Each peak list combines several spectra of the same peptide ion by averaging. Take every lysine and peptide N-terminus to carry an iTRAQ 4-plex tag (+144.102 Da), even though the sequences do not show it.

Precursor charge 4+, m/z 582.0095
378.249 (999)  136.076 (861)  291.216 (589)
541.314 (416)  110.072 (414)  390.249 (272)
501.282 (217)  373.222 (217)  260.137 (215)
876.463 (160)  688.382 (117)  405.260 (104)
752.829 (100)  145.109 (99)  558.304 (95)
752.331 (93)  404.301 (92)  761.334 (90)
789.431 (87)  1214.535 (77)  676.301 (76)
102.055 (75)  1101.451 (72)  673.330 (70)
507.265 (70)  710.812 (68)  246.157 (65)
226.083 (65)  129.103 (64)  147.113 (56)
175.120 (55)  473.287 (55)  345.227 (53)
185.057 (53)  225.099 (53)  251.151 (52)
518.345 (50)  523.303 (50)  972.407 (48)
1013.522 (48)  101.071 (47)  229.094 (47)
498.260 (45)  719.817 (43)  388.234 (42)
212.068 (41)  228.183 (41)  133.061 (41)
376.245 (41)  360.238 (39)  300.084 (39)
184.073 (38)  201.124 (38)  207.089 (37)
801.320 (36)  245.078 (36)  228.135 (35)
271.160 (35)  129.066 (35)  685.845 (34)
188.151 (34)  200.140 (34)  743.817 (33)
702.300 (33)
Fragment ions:
mz,ion
291.216,y1 +K
378.249,y2 +S
541.314,y3 +Y
271.160,y3²⁺
688.382,y4 +F
789.431,y5 +T
876.463,y6 +S
1013.522,y7 +H
507.265,y7²⁺
685.845,y10²⁺ +DEL
260.137,b1 +D
373.222,b2 +L
501.282,b3 +Q
558.304,b4 +G
673.330,b5 +D
360.238,y2-H2O
523.303,y3-H2O
498.260,y7-H2O²⁺
972.407,b8-H3PO4
1101.451,b9-H3PO4
1214.535,b10-H3PO4
676.301,b11-H3PO4²⁺
719.817,b12-H3PO4²⁺
345.227,a2
473.287,a3
207.089,int HS-H2O
225.099,int HS
245.078,int DE
251.151,int LH
101.071,imm. Q
102.055,imm. E
110.072,imm. H
136.076,imm. Y
145.109,cleaved tag
Putative peptide: DLQGDS(ph)DDELHSTFYSK 99%
Theoretical neutral mass: 2324.0089 Da | Intensity explained: 75% | Bond coverage: 13 of 16

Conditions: The origin of the sample is Plasmodium falciparum. The peptide ions were fragmented by HCD.